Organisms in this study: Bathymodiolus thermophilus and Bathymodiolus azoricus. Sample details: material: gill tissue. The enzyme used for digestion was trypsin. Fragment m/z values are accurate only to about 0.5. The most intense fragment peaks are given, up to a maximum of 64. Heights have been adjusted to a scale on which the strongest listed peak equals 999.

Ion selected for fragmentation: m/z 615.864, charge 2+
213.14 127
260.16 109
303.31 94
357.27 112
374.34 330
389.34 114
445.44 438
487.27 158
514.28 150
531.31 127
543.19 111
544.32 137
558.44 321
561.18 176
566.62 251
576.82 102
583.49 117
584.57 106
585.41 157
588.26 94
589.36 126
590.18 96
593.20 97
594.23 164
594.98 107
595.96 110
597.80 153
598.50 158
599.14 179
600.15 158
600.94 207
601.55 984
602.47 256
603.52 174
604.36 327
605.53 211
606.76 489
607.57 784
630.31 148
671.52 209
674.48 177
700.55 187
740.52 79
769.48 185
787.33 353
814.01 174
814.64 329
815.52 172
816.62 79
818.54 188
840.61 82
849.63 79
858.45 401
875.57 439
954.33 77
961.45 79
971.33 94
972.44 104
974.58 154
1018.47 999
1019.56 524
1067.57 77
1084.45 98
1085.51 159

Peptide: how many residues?
Peptide length = 12 residues.

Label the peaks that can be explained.
260.16 [y2+ +LK] | 487.27 [y4+ +NL] | 544.32 [y5+ +G] | 601.55 [y6+ +G] | 700.55 [y7+ +V] | 814.64 [y8+ +N] | 961.45 [y9+ +F] | 1018.47 [y10+ +G] | 566.62 [y11++ +L] | 213.14 [b2+ +VL] | 531.31 [b5+ +GFN] | 630.31 [b6+ +V] | 858.45 [b9+ +GGN] | 1084.45 [b11+ +LL] | 514.28 [b5-NH3+] | 954.33 [b10-NH3+] | 1067.57 [b11-NH3+] | 389.34 [a4+] | 606.76 [parent-H2O++] | 602.47 [y6+ isotope] | 815.52 [y8+ isotope] | 1019.56 [y10+ isotope]

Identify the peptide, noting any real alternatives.
VLGFNVGGNLLK (99%)

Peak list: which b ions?
b2, b5, b6, b9 and b11.

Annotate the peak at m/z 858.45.
It is b9+ at m/z 858.45: the first 9 residues (VLGFNVGGN), charge 1+.

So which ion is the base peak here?
m/z 1018.47: y10+, the last 10 residues (GFNVGGNLLK), charge 1+.